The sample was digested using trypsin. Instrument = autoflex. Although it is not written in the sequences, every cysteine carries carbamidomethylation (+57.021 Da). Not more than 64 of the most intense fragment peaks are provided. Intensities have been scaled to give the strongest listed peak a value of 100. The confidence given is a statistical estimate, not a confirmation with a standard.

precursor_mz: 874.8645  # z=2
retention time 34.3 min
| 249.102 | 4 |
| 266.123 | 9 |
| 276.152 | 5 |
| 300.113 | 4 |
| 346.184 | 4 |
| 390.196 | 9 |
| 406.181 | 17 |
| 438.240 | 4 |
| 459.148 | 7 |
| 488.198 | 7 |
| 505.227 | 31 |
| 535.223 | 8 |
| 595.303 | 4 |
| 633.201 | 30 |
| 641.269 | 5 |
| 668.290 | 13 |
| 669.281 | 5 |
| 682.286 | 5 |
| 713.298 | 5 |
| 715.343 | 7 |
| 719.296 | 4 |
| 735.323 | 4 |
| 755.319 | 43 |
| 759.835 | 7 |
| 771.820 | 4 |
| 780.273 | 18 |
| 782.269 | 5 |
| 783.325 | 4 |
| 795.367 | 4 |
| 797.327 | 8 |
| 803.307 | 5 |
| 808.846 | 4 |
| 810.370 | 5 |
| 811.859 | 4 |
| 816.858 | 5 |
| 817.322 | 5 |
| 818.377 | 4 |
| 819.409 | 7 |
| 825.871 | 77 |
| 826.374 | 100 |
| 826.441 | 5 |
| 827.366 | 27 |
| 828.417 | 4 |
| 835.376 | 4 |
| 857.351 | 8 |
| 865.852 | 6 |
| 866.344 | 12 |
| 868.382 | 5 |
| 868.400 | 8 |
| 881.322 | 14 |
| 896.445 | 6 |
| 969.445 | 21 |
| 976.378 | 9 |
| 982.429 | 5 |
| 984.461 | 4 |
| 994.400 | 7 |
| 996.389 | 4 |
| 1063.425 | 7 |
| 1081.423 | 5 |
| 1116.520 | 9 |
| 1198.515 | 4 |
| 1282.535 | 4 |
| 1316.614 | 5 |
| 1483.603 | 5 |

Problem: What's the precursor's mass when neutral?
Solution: Take the m/z, subtract 1.00728, multiply what remains by 2, and you get 1747.714 Da.

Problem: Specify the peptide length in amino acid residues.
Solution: Residue count: 14.

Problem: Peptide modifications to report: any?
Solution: Yes; phosphorylation on S3.

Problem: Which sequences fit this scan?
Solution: HQS(+79.97)AEFTISYDNEK
Reliability: 99%

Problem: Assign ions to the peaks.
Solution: b(2)-NH3 at 249.102, b(2) at 266.123, y(2) at 276.152, y(3) at 390.196, b(4)-H3PO4 at 406.181, y(4)-NH3 at 488.198, y(4) at 505.227, b(5)-H3PO4 at 535.223, b(5) at 633.201, y(5) at 668.290, b(6)-H3PO4 at 682.286, y(6) at 755.319, b(6) at 780.273, y(13)-H2O 2+ at 797.327, p-H3PO4 2+ at 825.871, p-H3PO4 2+ M+1 at 826.374, p-H2O 2+ at 865.852, p-NH3 2+ at 866.344, y(7) at 868.400, b(7) at 881.322, y(8) at 969.445, b(8)-H2O at 976.378, b(8) at 994.400, b(9)-H2O at 1063.425, b(9) at 1081.423, y(9) at 1116.520, y(11) at 1316.614, y(12) at 1483.603